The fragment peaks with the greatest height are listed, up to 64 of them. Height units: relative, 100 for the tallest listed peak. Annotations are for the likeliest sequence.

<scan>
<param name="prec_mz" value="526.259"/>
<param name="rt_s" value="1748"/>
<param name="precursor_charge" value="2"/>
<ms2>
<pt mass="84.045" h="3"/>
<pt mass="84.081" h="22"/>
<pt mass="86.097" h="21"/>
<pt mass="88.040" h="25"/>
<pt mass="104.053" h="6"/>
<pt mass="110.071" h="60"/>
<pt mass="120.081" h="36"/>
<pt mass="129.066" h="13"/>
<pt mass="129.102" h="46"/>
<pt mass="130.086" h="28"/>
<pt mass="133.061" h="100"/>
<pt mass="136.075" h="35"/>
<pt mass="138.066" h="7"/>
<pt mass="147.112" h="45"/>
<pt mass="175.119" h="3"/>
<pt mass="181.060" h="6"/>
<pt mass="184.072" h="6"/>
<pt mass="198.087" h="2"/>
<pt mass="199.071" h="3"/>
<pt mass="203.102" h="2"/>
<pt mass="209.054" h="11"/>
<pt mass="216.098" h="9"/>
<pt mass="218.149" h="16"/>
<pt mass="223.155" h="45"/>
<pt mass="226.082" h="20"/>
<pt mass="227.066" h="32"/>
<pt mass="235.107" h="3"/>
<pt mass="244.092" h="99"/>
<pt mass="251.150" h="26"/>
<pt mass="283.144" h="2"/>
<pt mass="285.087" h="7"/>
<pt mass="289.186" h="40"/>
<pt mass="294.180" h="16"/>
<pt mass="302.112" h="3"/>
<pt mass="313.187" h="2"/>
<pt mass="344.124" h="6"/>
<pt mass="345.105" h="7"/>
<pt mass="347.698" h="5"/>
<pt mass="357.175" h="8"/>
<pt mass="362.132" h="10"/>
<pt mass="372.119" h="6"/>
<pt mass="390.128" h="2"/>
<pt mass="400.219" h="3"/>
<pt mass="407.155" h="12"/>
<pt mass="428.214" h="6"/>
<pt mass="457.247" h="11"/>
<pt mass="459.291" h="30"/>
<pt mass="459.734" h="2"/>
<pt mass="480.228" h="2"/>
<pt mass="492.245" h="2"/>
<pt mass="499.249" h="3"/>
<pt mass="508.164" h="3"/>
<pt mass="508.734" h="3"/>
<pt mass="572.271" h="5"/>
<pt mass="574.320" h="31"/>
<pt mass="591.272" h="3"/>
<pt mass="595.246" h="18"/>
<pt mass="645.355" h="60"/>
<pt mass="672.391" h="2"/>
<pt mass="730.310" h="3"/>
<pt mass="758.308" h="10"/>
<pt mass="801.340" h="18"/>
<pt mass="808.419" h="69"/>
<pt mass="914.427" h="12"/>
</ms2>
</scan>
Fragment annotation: imm. Q-NH3 = 84.045, imm. K-NH3 = 84.081, imm. L/I = 86.097, a1+ = 88.040, y1-H2O+ = 129.102, y1-NH3+ = 130.086, imm. Y = 136.075, y1+ = 147.112, a2+ = 216.098, y2+ = 218.149, b2-H2O+ = 226.082, b2-NH3+ = 227.066, internal YA = 235.107, b2+ = 244.092, y3+ = 289.186, internal GIAA = 313.187, internal ADGI = 357.175, b3-NH3+ = 390.128, b3+ = 407.155, y5+ = 459.291, y9-H2O++ = 459.734, y6+ = 574.320, y7+ = 645.355, y8+ = 808.419
Candidate: DQYADGIAAK
ID confidence: 99%
Runners-up: none
PTMs: none
Molecular formula: C45H70N12O17
Share of listed intensity explained: 57%
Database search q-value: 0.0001
Protein match: Glycine N-methyltransferase (A0A7M6UCS4)
Species: Nasonia vitripennis
Residues the ladder does not order: D1-Q2, G6-I7
Probable co-eluting peptide: HINDDYFK/2 at m/z 526.24, with b2+ = 251.150, y2+ = 294.180, y4+ = 572.271, b5+ = 595.246, b6+ = 758.308, y6+ = 801.340, y7+ = 914.427

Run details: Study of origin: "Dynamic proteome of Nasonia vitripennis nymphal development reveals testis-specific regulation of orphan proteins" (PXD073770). The biological source of the sample is Nasonia vitripennis. The proteins underwent trypsin digestion. MS used: Q Exactive HF.